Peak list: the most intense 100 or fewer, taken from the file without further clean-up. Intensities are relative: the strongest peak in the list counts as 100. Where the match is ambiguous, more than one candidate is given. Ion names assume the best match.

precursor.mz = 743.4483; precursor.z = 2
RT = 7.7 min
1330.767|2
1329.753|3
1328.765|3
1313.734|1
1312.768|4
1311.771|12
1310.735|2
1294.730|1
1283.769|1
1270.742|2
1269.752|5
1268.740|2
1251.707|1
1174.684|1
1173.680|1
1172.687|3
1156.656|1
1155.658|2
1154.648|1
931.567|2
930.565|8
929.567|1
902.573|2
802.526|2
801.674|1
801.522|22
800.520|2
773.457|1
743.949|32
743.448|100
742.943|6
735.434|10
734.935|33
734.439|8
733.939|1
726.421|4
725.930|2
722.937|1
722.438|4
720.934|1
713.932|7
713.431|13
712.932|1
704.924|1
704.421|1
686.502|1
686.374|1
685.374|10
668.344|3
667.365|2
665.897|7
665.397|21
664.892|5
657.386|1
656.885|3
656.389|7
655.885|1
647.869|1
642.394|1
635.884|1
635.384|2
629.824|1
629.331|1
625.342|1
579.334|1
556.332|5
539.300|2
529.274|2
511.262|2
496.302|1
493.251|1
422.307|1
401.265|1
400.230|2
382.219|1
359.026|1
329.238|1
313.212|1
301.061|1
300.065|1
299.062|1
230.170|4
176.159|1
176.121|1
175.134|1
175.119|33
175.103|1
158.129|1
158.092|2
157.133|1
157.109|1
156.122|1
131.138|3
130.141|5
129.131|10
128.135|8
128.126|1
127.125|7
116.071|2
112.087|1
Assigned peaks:
ion	m/z
imm(R-NH3)	112.087
reporter	127.125
reporter	128.126
reporter	128.135
reporter	129.131
reporter	130.141
reporter	131.138
y1-H2O	157.109
y1-NH3	158.092
y1	175.119
y1 13C	176.121
tag ion	230.170
y2-H2O	313.212
b1	329.238
internal-PQR	382.219
internal-EPQR	511.262
y4-NH3	539.300
y4	556.332
y7++	579.334
b7++	656.389
b7++ 13C	656.885
b7++ 13C2	657.386
y5-H2O	667.365
y5-NH3	668.344
y5	685.374
y5 13C	686.374
b2	686.502
parent-H2O++	734.439
parent-NH3++	734.935
parent-NH3++ 13C	735.434
parent++	743.448
parent++ 13C	743.949
b3	801.522
b3 13C	802.526
a4	902.573
b4	930.565
b4 13C	931.567
b7	1311.771
b7 13C	1312.768
Likeliest peptide: (+229.16)-VK(+229.16)DEPQRR
Estimated probability: 0.99
Mods: a TMT 6/10/11-plex tag on the N-terminus and a TMT 6/10/11-plex tag on K2; Molecular formula: C58[13C]8H114N18[15N]2O18; Calculated mass: 1484.8829 Da; Backbone bonds with an ion: 5 of 7; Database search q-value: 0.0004; Neutral mass: 1484.882 Da; Order not shown by the fragments: P5-R7

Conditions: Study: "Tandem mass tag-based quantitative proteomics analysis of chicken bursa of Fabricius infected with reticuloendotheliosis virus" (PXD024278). The sample comes from Gallus gallus. The study examines how reticuloendotheliosis virus infection changes the proteome of the chicken bursa of Fabricius over time. Uninfected control chickens were compared with chickens 7, 14, 21 and 28 days after intraperitoneal infection, three chickens per group, using TMT labelling with all groups pooled in each multiplexed set. Sample conditions: strain: specific-pathogen-free chicken; material: bursa of Fabricius; fraction: 5. The digesting enzyme was trypsin. Recorded with HCD fragmentation (instrument: Q Exactive Plus).